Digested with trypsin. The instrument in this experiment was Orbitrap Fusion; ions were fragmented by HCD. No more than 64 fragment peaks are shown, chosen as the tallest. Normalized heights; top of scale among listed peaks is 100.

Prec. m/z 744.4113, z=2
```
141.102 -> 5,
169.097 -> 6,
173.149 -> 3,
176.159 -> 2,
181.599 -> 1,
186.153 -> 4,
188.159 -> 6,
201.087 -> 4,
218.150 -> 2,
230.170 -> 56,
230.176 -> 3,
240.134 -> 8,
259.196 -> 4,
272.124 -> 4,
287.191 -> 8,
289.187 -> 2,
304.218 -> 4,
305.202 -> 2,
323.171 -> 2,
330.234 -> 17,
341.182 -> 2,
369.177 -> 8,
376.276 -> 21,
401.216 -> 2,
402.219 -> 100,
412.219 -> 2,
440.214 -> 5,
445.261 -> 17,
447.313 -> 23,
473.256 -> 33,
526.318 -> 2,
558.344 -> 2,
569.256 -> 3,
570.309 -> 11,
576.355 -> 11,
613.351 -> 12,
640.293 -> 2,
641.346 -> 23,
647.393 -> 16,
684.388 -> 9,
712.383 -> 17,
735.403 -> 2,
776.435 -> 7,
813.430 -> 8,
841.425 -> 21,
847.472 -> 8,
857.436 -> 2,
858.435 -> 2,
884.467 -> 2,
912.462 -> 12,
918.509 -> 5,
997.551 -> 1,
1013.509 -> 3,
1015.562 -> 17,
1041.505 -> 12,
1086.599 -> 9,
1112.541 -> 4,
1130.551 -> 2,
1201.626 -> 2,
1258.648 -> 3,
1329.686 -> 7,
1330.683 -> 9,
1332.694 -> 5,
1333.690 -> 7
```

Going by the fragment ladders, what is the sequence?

Precursor m/z 744.4113 at 2+ works out to 1486.808 Da neutral mass.

y series, C-terminal residue first, counted from water plus a proton (19.018):
y1 376.276: +357.258 = K(+229.16)
y2 447.313: +71.037 = A
y3 576.355: +129.042 = E
y4 647.393: +71.038 = A
y5 776.435: +129.042 = E
y6 847.472: +71.037 = A
y7 918.509: +71.037 = A
y8 1015.562: +97.053 = P
y9 1086.599: +71.037 = A
y10 1201.626: +115.027 = D
Delta (MH+ - last y): 286.19 = G with the terminal +229.16

b series, read from the N-terminus, starting from a proton (1.007):
b1 287.191: +286.184 = G with the terminal +229.16
b2 402.219: +115.028 = D
b3 473.256: +71.037 = A
b4 570.309: +97.053 = P
b5 641.346: +71.037 = A
b6 712.383: +71.037 = A
b7 841.425: +129.042 = E
b8 912.462: +71.037 = A
b9 1041.505: +129.043 = E
b10 1112.541: +71.036 = A
Difference between MH+ less water and the last b ion: 357.26 = K(+229.16)

The sequence assigned to this spectrum is (+229.16)-GDAPAAEAEAK(+229.16), and its computed mass is 1486.803 Da.

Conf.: firm, 99%
Fragment assignments:
402.219  b(2)+
230.170  tag ion
473.256  b(3)+
447.313  y(2)+
641.346  b(5)+
376.276  y(1)+
841.425  b(7)+
1015.562  y(8)+
712.383  b(6)+
445.261  a(3)+
647.393  y(4)+
1041.505  b(9)+
613.351  a(5)+
912.462  b(8)+
570.309  b(4)+
576.355  y(3)+
1086.599  y(9)+
684.388  a(6)+
240.134  APA internal
369.177  PAAE internal
287.191  b(1)+
813.430  a(7)+
847.472  y(6)+
776.435  y(5)+
169.097  AP internal
440.214  PAAEA internal
918.509  y(7)+
141.102  AP-CO internal
1112.541  b(10)+
259.196  a(1)+
201.087  AE internal
272.124  AAE internal
1013.509  a(9)+
569.256  PAAEAE internal
884.467  a(8)+
558.344  y(3)-H2O+
735.403  parent-H2O++
1201.626  y(10)+
997.551  y(8)-H2O+